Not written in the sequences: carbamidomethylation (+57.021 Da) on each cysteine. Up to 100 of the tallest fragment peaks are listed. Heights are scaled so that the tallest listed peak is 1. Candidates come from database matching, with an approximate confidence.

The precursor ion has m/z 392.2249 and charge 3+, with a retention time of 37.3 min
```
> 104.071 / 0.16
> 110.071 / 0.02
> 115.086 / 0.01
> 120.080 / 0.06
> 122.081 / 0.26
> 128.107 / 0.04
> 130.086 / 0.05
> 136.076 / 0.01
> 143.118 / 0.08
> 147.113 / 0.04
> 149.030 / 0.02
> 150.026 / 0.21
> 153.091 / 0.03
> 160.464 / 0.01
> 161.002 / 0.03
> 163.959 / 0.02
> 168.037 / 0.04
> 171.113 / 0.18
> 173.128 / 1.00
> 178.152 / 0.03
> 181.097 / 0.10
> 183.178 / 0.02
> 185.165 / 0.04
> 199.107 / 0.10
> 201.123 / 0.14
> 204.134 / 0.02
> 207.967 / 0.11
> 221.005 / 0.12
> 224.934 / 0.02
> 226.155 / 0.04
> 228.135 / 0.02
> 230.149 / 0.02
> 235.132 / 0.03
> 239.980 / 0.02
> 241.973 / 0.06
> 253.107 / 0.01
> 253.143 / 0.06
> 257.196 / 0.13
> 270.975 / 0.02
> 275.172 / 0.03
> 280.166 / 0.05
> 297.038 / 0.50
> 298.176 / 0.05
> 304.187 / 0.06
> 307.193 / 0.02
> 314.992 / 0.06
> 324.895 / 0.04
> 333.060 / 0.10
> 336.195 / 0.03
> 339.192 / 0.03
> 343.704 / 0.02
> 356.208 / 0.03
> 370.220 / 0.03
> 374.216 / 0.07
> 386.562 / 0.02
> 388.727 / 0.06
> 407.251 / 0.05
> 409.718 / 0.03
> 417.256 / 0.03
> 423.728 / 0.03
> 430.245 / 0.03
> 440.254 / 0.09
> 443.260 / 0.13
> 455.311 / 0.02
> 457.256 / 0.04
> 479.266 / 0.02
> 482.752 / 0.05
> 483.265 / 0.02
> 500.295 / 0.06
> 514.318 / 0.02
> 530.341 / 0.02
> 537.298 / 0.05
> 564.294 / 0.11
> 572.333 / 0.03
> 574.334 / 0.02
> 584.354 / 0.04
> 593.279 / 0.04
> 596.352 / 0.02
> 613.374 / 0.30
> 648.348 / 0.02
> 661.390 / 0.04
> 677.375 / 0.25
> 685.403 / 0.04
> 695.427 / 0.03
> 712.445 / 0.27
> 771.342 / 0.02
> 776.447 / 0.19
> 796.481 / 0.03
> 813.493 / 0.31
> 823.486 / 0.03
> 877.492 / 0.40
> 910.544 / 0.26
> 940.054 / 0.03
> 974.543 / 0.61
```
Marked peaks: 147.113 = y1, 417.256 = y3, 564.294 = y4, 677.375 = y5, 339.192 = y5²⁺, 776.447 = y6, 388.727 = y6²⁺, 877.492 = y7, 974.543 = y8, 201.123 = b2, 298.176 = b3, 130.086 = y1-NH3, 500.295 = y4-CH4SO, 613.374 = y5-CH4SO, 307.193 = y5-CH4SO²⁺, 712.445 = y6-CH4SO, 813.493 = y7-CH4SO, 430.245 = y7-H2O²⁺, 910.544 = y8-CH4SO, 479.266 = y8-NH3²⁺, 280.166 = b3-H2O, 173.128 = a2
Peptide call: SLPTVIM(ox)RNK (99%)
PTMs: oxidation on M7
Backbone bonds with an ion: 7 of 9
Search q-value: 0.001
Protein match: A-kinase anchor protein 13 (AKAP13, Q12802)
Location: 1857-1866
Species: Homo sapiens
Measured neutral mass: 1173.653 Da
Residues whose order the peaks leave open: S1-L2, R8-N9

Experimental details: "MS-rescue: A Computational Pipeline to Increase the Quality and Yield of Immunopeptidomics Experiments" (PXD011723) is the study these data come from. organism=Homo sapiens. Detergent lysis, W6/32 anti-HLA class I immunoprecipitation, acid elution, reversed-phase prefractionation pooled into two fractions (odd/even), nano-UPLC-MS/MS on Orbitrap Fusion Lumos, unspecific cleavage, label-free. Sample details: strain: Jurkat; material: cells; health: T-cell acute lymphoblastic leukemia; treatment: lysis with sodium deoxycholate; dose: 0.25% (w/v); extract: HLA class I immunoprecipitation (W6/32); fraction: pooled odd fractions. Prep note: protease digestion skipped. The mass spectrometer was Orbitrap Fusion Lumos.